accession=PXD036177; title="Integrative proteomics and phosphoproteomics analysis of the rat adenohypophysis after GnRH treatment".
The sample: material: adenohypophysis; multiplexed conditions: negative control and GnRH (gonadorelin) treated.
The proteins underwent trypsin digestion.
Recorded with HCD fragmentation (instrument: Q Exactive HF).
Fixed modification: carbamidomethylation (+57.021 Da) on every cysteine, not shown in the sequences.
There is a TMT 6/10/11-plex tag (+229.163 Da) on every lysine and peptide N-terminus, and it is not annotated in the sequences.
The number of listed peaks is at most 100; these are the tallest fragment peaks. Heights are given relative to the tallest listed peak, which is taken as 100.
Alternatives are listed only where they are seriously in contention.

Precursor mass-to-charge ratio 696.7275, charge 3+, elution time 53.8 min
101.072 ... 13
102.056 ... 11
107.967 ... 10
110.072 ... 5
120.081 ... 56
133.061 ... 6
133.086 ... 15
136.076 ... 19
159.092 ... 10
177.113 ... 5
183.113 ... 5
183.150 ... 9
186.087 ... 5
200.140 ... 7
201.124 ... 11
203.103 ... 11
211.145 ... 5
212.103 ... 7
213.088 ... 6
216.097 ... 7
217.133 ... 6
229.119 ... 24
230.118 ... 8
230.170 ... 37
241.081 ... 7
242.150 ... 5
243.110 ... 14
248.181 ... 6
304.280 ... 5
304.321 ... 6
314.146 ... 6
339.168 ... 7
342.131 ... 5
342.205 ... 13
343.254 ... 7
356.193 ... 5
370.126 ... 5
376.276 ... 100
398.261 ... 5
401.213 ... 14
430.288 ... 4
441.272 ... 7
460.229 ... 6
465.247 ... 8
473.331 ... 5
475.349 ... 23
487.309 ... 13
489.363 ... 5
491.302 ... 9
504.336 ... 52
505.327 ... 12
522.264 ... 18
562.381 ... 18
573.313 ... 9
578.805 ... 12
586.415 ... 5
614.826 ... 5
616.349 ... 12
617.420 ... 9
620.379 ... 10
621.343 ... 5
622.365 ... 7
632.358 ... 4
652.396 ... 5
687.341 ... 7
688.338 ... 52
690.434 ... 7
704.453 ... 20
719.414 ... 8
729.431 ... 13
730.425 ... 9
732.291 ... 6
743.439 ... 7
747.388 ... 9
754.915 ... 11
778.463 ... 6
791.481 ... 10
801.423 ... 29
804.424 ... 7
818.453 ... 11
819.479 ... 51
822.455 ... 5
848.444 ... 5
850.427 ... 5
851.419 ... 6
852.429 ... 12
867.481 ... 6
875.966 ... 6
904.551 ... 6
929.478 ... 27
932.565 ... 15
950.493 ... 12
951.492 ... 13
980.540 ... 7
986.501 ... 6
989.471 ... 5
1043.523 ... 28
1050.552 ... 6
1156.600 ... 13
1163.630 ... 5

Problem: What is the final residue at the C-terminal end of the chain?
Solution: Lysine, i.e. K.

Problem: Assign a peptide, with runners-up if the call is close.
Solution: DDIDLQNLIDSLQK
Chance of being right: 0.99
Could also be: -

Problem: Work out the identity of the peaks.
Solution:
376.276,y1 +K
504.336,y2 +Q
617.420,y3 +L
704.453,y4 +S
819.479,y5 +D
932.565,y6 +I
460.229,b2 +DD
573.313,b3 +I
688.338,b4 +D
801.423,b5 +L
929.478,b6 +Q
1043.523,b7 +N
1156.600,b8 +L
487.309,y2-NH3
342.205,int. IDL
356.193,int. LQN
101.072,imm(Q)
230.170,cleaved tag